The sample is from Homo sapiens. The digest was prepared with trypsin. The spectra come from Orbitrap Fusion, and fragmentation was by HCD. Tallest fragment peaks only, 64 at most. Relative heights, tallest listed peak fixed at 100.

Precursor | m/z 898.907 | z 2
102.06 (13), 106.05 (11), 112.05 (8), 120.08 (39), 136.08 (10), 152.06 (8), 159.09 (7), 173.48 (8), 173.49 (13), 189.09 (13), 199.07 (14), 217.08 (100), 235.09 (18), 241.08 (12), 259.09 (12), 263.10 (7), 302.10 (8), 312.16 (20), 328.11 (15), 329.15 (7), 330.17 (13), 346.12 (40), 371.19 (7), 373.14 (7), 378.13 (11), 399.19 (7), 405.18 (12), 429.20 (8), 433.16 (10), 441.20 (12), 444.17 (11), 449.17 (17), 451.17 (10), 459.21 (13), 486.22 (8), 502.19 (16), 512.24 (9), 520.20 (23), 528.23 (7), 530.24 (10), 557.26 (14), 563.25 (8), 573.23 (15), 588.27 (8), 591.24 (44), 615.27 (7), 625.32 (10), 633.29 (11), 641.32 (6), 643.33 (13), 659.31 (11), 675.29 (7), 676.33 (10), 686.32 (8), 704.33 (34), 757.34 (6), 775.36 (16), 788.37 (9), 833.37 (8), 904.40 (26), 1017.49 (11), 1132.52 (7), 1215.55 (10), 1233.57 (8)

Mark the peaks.
102.06 → immonium E
106.05 → y1+
120.08 → immonium F
217.08 → y2-H2O+
235.09 → y2+
241.08 → internal-EE-H2O
259.09 → internal-EE
263.10 → internal-FD
302.10 → internal-DDA
312.16 → internal-LDT-H2O
330.17 → internal-LDT
346.12 → y3-H2O+
371.19 → internal-DAIA
378.13 → internal-FDD
405.18 → b4+
429.20 → internal-AELD
433.16 → y4-H2O+
449.17 → internal-AFDD
451.17 → y4+
459.21 → internal-ELDT
502.19 → b5-H2O+
520.20 → b5+
563.25 → a6+
573.23 → b6-H2O+
591.24 → b6+
676.33 → a7+
686.32 → b7-H2O+
704.33 → b7+
775.36 → b8+
904.40 → b9+
1017.49 → b10+
1132.52 → b11+
1215.55 → b12-H2O+
1233.57 → b12+

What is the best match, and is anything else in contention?
AAFDDAIAELDTLSEES (prob. 0.99)

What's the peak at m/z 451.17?
mz=451.17; ion=y4+; description=the last 4 residues (SEES), charge 1+

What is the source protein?
14-3-3 protein epsilon (YWHAE, P62258), residues 197 to 213.